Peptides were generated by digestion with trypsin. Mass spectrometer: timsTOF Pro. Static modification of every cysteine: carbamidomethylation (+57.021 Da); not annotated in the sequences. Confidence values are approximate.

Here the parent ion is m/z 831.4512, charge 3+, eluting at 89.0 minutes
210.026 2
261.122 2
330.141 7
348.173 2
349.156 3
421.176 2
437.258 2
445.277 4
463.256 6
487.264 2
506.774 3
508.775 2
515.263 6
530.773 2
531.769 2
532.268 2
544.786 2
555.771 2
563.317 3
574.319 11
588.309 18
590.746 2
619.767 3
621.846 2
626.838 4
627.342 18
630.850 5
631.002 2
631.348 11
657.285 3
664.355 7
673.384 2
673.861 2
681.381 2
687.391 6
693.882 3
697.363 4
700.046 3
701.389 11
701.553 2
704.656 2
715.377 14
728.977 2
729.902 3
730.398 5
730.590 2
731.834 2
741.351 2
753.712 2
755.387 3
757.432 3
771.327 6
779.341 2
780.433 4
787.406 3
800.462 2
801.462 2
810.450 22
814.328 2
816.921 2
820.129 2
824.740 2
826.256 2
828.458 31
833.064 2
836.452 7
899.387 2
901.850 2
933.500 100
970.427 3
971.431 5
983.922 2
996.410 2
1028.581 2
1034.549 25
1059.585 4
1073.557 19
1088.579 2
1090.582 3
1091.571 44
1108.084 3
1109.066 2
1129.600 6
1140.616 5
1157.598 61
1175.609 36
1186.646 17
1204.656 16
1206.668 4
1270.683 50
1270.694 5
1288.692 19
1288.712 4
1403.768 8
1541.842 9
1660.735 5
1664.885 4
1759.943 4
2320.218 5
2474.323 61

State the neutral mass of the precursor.
2491.332 Da, where the mass equals 3 times (m/z − 1.00728).

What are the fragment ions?
ion	m/z
int. PY	261.12
y4	445.28
b8++	463.26
a4	487.26
y9-H2O++	508.78
b4	515.26
b9++	544.79
y5	574.32
b10++	588.31
int. PYSILG	631.35
y6	673.38
y13-H2O++	693.88
b6-H2O	697.36
b12++	701.39
b6	715.38
b13++	729.90
b13++ isotope	730.40
b14++	780.43
a7	800.46
a7 isotope	801.46
b7-H2O	810.45
b7	828.46
y7	836.45
y8	933.50
y9	1034.55
y10-H2O	1073.56
b9	1088.58
y10	1091.57
b20-H2O++	1108.08
b10-H2O	1157.60
b10	1175.61
y11-H2O	1186.65
y11	1204.66
b11-H2O	1270.68
b11	1288.69
b14-H2O	1541.84
y15	1664.89
y16-H2O	1759.94

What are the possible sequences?
LTYHISLPYSILGTPYVENAIK 0.99

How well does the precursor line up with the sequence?
The expected m/z is 831.4527, making the error -1.8 ppm.

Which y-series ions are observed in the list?
y4, y5, y6, y7, y8, y9, y10, y11 and y15.

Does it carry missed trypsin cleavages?
None present.